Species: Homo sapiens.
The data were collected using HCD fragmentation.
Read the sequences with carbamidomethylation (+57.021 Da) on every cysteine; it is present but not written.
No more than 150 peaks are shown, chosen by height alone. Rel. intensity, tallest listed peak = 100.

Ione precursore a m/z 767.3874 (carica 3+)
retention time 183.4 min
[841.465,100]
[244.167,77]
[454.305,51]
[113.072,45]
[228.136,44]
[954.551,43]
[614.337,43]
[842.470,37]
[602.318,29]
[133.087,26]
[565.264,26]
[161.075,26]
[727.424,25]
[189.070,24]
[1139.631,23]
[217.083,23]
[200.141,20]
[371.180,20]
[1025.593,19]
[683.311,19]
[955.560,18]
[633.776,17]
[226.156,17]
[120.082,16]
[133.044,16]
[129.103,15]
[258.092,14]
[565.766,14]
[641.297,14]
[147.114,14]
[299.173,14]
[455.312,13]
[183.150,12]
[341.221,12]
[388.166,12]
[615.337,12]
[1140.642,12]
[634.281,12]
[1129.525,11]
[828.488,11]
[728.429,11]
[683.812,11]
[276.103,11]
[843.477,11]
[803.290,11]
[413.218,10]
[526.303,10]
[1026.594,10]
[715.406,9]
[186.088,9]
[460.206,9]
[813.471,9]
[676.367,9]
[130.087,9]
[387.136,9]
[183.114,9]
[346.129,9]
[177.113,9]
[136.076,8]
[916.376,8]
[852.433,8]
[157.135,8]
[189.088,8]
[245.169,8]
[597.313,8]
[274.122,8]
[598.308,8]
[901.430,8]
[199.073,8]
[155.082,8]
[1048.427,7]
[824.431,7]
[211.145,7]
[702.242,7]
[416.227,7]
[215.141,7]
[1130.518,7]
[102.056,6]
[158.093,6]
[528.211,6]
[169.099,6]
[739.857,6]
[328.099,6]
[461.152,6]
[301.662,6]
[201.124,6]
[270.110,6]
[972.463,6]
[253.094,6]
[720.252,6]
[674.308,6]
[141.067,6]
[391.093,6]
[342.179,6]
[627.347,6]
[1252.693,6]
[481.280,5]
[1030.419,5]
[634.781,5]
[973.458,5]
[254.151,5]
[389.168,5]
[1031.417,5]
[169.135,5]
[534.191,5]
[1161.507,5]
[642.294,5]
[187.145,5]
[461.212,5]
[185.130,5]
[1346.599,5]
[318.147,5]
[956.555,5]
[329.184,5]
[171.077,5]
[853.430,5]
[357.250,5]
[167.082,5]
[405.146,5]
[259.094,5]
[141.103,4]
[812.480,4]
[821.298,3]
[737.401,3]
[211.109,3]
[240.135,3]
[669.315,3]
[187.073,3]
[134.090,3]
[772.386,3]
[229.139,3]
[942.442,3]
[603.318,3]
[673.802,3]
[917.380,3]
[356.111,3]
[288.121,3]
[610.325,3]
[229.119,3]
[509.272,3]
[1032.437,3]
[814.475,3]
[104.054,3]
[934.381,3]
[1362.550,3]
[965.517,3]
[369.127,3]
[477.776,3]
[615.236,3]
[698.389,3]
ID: GMSEEDATLNLNAINLCPLPK
Probability: 99%
Modifications: only the fixed ones
Formula: C97H162N26O34S2
Calculated monoisotopic mass: 2299.1188 Da
Taxon: Homo sapiens
Neutral mass: 2299.140 Da
Order taken from the database: G1-M2, D6-A7
Ions assigned: 147.114 = y(1) +K, 244.167 = y(2) +P, 357.250 = y(3) +L, 454.305 = y(4) +P, 614.337 = y(5) +C, 727.424 = y(6) +L, 841.465 = y(7) +N, 954.551 = y(8) +I, 477.776 = y(8)++, 1025.593 = y(9) +A, 1139.631 = y(10) +N, 189.070 = b(2) +GM, 276.103 = b(3) +S, 405.146 = b(4) +E, 534.191 = b(5) +E, 720.252 = b(7) +DA, 821.298 = b(8) +T, 934.381 = b(9) +L, 1048.427 = b(10) +N, 1161.507 = b(11) +L, 1346.599 = b(13) +NA, 129.103 = y(1)-H2O, 130.087 = y(1)-NH3, 226.156 = y(2)-H2O, 597.313 = y(5)-NH3, 824.431 = y(7)-NH3, 258.092 = b(3)-H2O, 387.136 = b(4)-H2O, 702.242 = b(7)-H2O, 803.290 = b(8)-H2O, 916.376 = b(9)-H2O, 1030.419 = b(10)-H2O, 161.075 = a(2), 157.135 = internal AI-CO, 158.093 = internal NA-CO, 183.150 = internal PL-CO, 185.130 = internal AI, 186.088 = internal NA, 187.073 = internal DA, 187.145 = internal TL-CO, 189.088 = internal SE-CO, 199.073 = internal SE-H2O, 200.141 = internal LN-CO, 211.145 = internal PL, 215.141 = internal TL, 217.083 = internal SE, 228.136 = internal LN, 259.094 = internal EE, 270.110 = internal DAT-H2O, 274.122 = internal LC, 288.121 = internal DAT, 299.173 = internal LNA, 329.184 = internal TLN, 341.221 = internal LNL, 342.179 = internal NLN, 346.129 = internal SEE, 371.180 = internal LCP, 388.166 = internal NLC, 413.218 = internal NLNA, 461.152 = internal SEED, 102.056 = E immonium, 104.054 = M immonium, 133.044 = C(cam) immonium, 229.139 = internal LN isotope, 245.169 = y(2) isotope, 389.168 = internal NLC isotope, 455.312 = y(4) isotope, 615.337 = y(5) isotope, 728.429 = y(6) isotope, 842.470 = y(7) isotope, 843.477 = y(7) 2nd isotope, 917.380 = b(9)-H2O isotope, 955.560 = y(8) isotope, 1026.594 = y(9) isotope, 1031.417 = b(10)-H2O isotope, 1140.642 = y(10) isotope